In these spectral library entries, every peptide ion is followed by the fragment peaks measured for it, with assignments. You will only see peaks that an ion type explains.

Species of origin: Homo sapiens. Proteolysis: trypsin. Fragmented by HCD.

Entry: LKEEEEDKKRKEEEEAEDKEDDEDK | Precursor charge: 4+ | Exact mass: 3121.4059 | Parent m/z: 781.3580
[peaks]
961.084 100 y(23)^3, 918.404 67 y(22)^3+i, 753.589 56 y(24)^4+2i,
147.113 45 y(1), 750.279 43 y(6), 262.140 41 y(2),
1004.115 33 y(24)^3+i, 753.340 32 y(24)^4+i, 242.187 31 b(2),
753.089 29 y(24)^4, 918.068 27 y(22)^3, 506.209 27 y(4),
993.397 26 y(8), 130.086 22 y(1)-NH3, 621.236 21 y(5),
875.054 20 y(21)^3, 878.376 19 y(7), 1065.505 19 b(17)^2,
1003.782 16 y(24)^3, 391.183 16 y(3), 732.269 15 y(6)-H2O,
1123.021 15 b(18)^2, 1193.475 14 y(10)
END
Match confidence: very strong

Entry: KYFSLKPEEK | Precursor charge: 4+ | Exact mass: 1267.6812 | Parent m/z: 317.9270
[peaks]
129.102 100 y(1)-H2O, 120.081 95 Imm-F, 502.249 38 y(4),
173.128 34 internal SL-CO, 136.075 24 Imm-Y, 147.112 12 y(1),
276.155 10 y(2), 130.086 9 y(1)-NH3, 630.343 9 y(5),
258.144 8 y(2)-H2O, 292.163 7 b(2), 356.143 6 internal PEE,
415.732 6 y(7)^2, 387.185 6 y(3)-H2O, 227.101 6 internal PE,
201.123 5 internal SL, 439.232 5 b(3), 275.137 5 b(2)-NH3,
315.674 4 y(5)^2, 421.218 4 b(3)-H2O
END
Match confidence: very strong